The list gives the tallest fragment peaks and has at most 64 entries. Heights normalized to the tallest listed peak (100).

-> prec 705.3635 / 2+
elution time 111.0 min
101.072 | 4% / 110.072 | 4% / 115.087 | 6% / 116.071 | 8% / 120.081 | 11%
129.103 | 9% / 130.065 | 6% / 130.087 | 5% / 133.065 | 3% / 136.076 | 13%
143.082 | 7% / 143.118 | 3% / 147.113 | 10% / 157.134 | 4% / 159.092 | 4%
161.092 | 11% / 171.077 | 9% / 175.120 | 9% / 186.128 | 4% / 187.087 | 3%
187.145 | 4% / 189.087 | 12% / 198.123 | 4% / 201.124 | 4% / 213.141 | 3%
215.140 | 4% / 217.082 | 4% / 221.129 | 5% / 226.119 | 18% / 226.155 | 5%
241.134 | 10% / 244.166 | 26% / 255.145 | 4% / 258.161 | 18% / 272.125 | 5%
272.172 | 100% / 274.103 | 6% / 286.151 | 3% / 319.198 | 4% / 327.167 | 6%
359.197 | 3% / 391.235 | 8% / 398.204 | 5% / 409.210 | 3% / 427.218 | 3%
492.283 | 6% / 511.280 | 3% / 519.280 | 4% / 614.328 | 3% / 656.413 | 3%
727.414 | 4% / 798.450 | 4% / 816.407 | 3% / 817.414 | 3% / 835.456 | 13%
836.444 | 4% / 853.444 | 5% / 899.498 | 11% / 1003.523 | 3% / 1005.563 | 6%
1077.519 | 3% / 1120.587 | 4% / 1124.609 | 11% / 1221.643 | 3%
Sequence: STTDGIETITFPK (99%)
Calculated mass: 1408.7086 Da
Matched intensity: 30%
Bonds covered: 8 of 12
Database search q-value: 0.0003
Stretches of unproven order: S1-T2, G5-I6, E7-I9
Fragment annotation: [(120.08, "F immonium"), (129.10, "y1-H2O"), (130.09, "y1-NH3"), (147.11, "y1"), (161.09, "a2"), (171.08, "b2-H2O"), (189.09, "b2"), (226.16, "y2-H2O"), (244.17, "y2"), (272.13, "b3-H2O"), (274.10, "int(TDG)"), (391.24, "y3"), (492.28, "y4"), (835.46, "y7"), (1005.56, "y9"), (1120.59, "y10"), (1221.64, "y11")]

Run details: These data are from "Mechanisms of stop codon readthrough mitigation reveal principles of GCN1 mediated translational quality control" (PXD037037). The study covers Caenorhabditis elegans and Homo sapiens. The sample was digested using trypsin. Instrument: Q Exactive HF; fragmentation: HCD.